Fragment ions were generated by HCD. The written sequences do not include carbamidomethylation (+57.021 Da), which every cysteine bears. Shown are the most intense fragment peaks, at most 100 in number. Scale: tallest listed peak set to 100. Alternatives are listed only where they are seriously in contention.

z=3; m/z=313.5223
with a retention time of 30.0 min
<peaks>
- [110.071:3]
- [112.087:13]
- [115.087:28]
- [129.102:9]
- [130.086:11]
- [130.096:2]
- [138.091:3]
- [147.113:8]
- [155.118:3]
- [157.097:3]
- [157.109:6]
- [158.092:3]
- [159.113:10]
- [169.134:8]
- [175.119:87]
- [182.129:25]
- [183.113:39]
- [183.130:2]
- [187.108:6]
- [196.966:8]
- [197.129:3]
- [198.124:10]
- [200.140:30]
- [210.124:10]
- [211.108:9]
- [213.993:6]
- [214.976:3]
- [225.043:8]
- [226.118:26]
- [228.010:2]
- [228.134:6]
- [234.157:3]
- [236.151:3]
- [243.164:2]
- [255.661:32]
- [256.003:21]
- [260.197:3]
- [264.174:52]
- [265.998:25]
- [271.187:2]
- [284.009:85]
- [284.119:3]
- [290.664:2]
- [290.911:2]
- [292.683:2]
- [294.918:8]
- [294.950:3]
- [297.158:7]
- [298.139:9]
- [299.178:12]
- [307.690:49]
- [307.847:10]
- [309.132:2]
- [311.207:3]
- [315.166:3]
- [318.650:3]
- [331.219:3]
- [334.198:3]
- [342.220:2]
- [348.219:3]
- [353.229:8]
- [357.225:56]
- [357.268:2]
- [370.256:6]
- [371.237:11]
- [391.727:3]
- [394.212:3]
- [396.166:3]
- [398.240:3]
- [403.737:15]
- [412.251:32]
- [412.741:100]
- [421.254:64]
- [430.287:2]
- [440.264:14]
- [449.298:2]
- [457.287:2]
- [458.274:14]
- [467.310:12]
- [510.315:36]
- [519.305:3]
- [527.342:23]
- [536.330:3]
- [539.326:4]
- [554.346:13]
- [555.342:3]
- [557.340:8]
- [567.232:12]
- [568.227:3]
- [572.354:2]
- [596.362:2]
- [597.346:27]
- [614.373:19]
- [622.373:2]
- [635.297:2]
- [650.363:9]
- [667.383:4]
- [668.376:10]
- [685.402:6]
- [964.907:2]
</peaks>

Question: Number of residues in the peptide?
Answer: The peptide has 8 residues.

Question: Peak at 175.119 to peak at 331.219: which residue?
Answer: The match is arginine (R): gap 156.100, residue mass 156.101.

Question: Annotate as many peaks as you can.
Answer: y1 = 175.119, y2 = 331.219, y3 = 430.287, y4 = 527.342, y4^2+ = 264.174, y5 = 614.373, y5^2+ = 307.690, y6^2+ = 357.225, y7^2+ = 421.254, b2 = 226.118, y1-H2O = 157.109, y1-NH3 = 158.092, y4-NH3 = 510.315, y4-NH3^2+ = 255.661, y5-H2O = 596.362, y5-NH3 = 597.346, y5-NH3^2+ = 299.178, y6-H2O^2+ = 348.219, y7-H2O^2+ = 412.251, y7-NH3^2+ = 412.741, b4-H2O = 394.212, a2 = 198.124, precursor-NH3^3+ = 307.847, internal VS-CO = 159.113, internal PV-CO = 169.134, internal VS = 187.108, internal PV = 197.129, internal QV-CO = 200.140, internal QV = 228.134, internal QVS-H2O = 297.158, internal QVS = 315.166, internal PVR = 353.229, internal SPVR = 440.264, immonium R-NH3 = 112.087

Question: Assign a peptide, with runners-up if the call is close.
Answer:
* PQVSPVRR (0.99)

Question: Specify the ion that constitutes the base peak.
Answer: m/z 412.741: y7-NH3^2+, the last 7 residues (QVSPVRR), charge 2+ after loss of ammonia.

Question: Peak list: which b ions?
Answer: b2.

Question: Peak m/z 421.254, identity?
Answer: mz=421.254; ion=y7^2+; description=the last 7 residues (QVSPVRR), charge 2+

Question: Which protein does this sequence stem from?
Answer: Carboxypeptidase N catalytic chain (CPN1, P15169), residues 420 to 427.